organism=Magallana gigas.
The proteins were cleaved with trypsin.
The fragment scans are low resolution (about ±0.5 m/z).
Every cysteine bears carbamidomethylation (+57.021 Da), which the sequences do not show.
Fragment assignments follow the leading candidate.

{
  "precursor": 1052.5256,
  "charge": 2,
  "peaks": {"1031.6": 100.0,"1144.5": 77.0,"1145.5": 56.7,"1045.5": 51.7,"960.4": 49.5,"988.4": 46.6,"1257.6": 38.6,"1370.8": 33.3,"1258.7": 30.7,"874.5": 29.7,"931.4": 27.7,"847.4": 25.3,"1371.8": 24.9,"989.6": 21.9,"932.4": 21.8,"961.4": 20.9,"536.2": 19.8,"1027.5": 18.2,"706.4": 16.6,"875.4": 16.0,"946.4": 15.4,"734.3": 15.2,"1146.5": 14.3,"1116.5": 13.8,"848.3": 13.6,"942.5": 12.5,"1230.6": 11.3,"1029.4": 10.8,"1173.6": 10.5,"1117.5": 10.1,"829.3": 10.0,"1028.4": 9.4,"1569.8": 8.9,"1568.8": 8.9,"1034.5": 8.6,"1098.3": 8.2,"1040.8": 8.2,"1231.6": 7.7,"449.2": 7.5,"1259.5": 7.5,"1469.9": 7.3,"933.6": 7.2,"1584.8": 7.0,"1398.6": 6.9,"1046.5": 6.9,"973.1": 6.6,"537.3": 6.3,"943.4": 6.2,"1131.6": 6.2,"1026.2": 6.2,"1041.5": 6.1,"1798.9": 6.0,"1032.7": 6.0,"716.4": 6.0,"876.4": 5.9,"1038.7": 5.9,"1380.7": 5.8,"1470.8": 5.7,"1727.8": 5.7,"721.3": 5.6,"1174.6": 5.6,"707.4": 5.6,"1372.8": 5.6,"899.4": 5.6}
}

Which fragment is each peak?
{"536.2": "y5", "537.3": "y5 13C", "706.4": "y7", "707.4": "y7 13C", "716.4": "b7-H2O", "734.3": "b7", "829.3": "b8-H2O", "847.4": "b8", "848.3": "b8 13C", "874.5": "y9", "875.4": "y9 13C", "931.4": "y10", "942.5": "b9-H2O", "960.4": "b9", "961.4": "b9 13C", "988.4": "y11", "989.6": "y11 13C", "1027.5": "y12-H2O", "1041.5": "b10-H2O", "1045.5": "y12", "1046.5": "y12 13C", "1116.5": "b11", "1117.5": "b11 13C", "1144.5": "y13", "1145.5": "y13 13C", "1173.6": "b12", "1174.6": "b12 13C", "1230.6": "b13", "1231.6": "b13 13C", "1257.6": "y14", "1258.7": "y14 13C", "1370.8": "y15", "1371.8": "y15 13C", "1380.7": "b15-H2O", "1398.6": "b15", "1469.9": "y16", "1470.8": "y16 13C", "1568.8": "b17", "1569.8": "b17 13C", "1584.8": "y17"}

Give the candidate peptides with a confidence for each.
  FGDEADVLIVGGGPAGLSAACK [0.99]

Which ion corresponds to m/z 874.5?
The ion at m/z 874.5 is y9, corresponding to the last 9 residues (PAGLSAACK), charge 1+.